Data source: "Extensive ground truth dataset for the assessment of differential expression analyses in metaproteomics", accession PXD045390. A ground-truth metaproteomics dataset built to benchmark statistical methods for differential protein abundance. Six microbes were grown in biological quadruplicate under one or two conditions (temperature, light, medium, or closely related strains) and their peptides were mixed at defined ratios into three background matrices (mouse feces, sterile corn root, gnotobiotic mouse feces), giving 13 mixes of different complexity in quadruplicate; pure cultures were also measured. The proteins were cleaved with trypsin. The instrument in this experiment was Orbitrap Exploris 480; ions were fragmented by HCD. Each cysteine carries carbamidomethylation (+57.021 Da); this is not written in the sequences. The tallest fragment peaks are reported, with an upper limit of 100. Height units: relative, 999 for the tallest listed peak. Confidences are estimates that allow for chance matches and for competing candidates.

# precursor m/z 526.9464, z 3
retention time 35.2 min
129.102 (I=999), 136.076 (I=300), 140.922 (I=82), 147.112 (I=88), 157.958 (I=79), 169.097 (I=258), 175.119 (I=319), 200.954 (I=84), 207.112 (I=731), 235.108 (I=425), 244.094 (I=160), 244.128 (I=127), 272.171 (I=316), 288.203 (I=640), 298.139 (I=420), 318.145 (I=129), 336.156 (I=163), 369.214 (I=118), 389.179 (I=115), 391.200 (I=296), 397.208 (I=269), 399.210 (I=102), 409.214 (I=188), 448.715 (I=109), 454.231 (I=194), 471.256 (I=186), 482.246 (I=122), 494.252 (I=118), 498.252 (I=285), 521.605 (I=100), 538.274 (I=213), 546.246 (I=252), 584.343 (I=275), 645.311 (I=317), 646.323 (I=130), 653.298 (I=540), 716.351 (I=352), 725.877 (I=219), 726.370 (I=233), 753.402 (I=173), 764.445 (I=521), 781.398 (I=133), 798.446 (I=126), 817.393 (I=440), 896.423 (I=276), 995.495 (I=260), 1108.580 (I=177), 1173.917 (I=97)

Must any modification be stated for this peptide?
No, nothing to report.

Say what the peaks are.
y5 = 653.298, y1 = 175.119, y2 = 272.171, y6^2+ = 391.200, y8^2+ = 498.252, y7 = 896.423, b6 = 584.343, y8 = 995.495, b2-NH3 = 169.097, y13^2+ = 725.877, y4 = 538.274, b5-NH3 = 454.231, b5 = 471.256, y9 = 1108.580, internal-GDA = 244.094, y6 = 781.398, y5-H2O^2+ = 318.145, b8 = 798.446, y7^2+ = 448.715

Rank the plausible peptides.
KGDAVIVDKDEHPR
Confidence: high
Close rivals: nothing close

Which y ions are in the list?
y1, y2, y4, y5, y6, y7, y8, y9 and y13.